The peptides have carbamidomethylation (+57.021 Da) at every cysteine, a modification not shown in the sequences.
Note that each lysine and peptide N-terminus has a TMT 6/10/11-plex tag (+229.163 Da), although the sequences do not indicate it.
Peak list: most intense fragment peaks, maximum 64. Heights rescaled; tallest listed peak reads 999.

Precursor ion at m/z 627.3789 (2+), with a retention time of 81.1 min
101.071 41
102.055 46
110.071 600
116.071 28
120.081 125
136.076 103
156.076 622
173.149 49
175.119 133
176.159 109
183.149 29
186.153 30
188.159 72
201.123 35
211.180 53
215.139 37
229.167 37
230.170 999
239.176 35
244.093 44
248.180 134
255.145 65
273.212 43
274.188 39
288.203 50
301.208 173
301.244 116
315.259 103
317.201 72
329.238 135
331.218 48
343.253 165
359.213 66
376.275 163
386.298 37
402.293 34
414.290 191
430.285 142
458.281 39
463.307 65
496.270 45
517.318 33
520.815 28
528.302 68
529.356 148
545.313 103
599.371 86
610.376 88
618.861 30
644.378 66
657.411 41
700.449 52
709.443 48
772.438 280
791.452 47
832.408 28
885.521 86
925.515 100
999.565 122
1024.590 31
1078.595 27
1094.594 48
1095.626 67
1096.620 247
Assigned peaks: 376.275 [y1] | 463.307 [y2] | 610.376 [y3] | 709.443 [y4] | 925.515 [y6] | 329.238 [b1] | 545.313 [b3] | 644.378 [b4] | 791.452 [b5] | 301.244 [a1] | 517.318 [a3] | 618.861 [precursor-NH3++] | 102.055 [imm E] | 120.081 [imm F] | 230.170 [whole tag]
Putative peptide: VSEVFSK [low, 55%]
Precursor neutral mass: 1252.743 Da

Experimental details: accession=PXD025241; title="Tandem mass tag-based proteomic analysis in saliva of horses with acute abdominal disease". The specimen is from Equus caballus. Saliva collected by Salivette; acetone precipitation, DTT reduction, iodoacetamide alkylation, trypsin digestion, TMT 6-plex labelling with pooled internal standard; nano-LC (UltiMate 3000 RSLCnano) with Q Exactive Plus MS/MS. Sample conditions: material: saliva; mixed conditions: acute abdominal disease and healthy horses with pooled internal standard. Proteins were subjected to digestion with trypsin. The instrument was Q Exactive Plus.